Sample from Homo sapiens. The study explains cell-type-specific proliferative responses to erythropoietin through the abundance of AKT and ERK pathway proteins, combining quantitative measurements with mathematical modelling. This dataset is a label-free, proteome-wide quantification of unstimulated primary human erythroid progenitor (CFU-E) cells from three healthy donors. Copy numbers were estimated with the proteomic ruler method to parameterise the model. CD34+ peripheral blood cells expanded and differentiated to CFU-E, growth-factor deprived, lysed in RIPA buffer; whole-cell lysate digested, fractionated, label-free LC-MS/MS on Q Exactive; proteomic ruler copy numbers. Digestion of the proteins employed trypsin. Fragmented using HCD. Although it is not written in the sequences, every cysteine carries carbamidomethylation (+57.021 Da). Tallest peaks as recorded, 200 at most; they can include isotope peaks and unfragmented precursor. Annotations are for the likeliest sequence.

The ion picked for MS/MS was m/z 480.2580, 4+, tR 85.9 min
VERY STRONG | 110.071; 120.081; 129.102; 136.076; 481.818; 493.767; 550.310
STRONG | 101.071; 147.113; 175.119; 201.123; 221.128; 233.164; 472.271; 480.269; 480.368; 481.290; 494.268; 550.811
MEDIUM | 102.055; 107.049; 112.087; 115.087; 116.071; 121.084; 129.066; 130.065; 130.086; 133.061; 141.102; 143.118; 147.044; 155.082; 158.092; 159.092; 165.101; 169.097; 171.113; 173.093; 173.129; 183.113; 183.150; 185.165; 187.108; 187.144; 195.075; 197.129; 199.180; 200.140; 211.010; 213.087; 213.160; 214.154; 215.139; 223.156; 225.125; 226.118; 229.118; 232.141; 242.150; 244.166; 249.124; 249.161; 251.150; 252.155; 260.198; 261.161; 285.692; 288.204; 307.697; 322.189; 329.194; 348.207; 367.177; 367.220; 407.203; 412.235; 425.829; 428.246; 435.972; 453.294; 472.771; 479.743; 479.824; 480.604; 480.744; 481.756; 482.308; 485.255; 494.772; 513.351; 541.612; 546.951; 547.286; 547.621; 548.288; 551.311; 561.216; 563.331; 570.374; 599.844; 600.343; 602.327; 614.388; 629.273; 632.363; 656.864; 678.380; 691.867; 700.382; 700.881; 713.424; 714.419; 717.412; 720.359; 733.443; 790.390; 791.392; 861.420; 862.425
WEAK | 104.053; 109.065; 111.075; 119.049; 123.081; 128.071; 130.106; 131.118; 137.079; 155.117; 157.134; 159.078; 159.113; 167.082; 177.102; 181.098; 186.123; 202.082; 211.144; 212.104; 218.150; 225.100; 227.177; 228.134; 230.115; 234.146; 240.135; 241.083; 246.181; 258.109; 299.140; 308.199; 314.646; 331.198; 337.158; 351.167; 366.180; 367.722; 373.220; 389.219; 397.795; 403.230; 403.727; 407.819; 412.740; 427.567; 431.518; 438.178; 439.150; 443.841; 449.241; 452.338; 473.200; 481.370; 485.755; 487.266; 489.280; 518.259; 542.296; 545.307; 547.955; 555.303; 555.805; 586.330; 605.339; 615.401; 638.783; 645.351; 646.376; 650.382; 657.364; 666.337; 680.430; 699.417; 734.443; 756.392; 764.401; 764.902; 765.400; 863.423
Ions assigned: y1 +R 175.119 | y5^2 348.207 | y6^2 +Q 412.235 | y7^2 +Y 493.767 | y8^2 +L 550.310 | y9^2 +V 599.844 | y10^2 +N 656.864 | y11^2 +S 700.382 | y12^2 +E 764.902 | b2 +FL 261.161 | b3 +Q 389.219 | b4 +E 518.259 | y1-NH3 158.092 | y5-NH3 678.380 | y6-NH3^2 403.727 | y7-NH3^2 485.255 | y11-NH3^2 691.867 | y12-NH3^2 756.392 | a2 233.164 | imm. Q 101.071 | imm. E 102.055 | imm. H 110.071 | imm. R-NH3 112.087 | imm. F 120.081 | imm. Y 136.076 | imm. H iso1 111.075 | imm. F iso1 121.084 | imm. Y iso1 137.079 | y6^2 iso1 412.740 | y7-NH3^2 iso1 485.755 | y7^2 iso1 494.268 | y7^2 iso2 494.772 | y8^2 iso1 550.811 | y8^2 iso2 551.311 | y9^2 iso1 600.343 | y10^2 iso1 657.364 | y11^2 iso1 700.881 | y12^2 iso1 765.400
Suggested sequence: FLQESNVLYQHNLRR via the M+1 peak
Reliability: 0.90
Not ruled out: -
Molecular formula: C85H133N27O24
Theoretical neutral mass: 1916.0017 Da
Cleavages seen: 10 of 14
Protein match: Signal transducer and activator of transcription 3 (STAT3, P40763)
Residues: 71-85